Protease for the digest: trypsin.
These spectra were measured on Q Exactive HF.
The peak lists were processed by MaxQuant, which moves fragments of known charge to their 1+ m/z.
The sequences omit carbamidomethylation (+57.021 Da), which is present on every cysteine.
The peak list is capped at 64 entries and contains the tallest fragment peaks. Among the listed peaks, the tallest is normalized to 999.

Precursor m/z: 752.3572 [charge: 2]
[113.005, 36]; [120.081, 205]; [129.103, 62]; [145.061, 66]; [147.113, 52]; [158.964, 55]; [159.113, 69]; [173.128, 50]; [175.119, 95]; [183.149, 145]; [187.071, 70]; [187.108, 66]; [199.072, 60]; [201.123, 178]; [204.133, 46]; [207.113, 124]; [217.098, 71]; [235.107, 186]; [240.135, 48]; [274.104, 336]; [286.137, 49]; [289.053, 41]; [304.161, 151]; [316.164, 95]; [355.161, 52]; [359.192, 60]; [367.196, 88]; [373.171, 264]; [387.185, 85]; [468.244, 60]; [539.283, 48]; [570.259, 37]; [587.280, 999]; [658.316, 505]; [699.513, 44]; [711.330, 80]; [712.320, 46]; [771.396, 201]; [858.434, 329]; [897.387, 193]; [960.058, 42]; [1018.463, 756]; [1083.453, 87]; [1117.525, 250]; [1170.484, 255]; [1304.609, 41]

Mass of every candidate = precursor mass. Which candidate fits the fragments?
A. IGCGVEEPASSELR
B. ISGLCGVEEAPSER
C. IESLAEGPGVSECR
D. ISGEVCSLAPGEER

Candidate D. b and y ions with a match: 2 for A, 3 for B, 1 for C and 10 for D.

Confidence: near certain
Labelled peaks: 175.119 [y1] | 304.161 [y2] | 587.280 [y5] | 658.316 [y6] | 771.396 [y7] | 858.434 [y8] | 1018.463 [y9] | 1117.525 [y10] | 201.123 [b2] | 387.185 [b4] | 570.259 [y5-NH3] | 240.135 [b3-H2O] | 468.244 [b5-H2O] | 173.128 [a2] | 359.192 [a4] | 145.061 [SG internal] | 187.071 [GE internal] | 274.104 [SGE internal] | 286.137 [GEV internal] | 355.161 [APGE internal] | 373.171 [SGEV internal]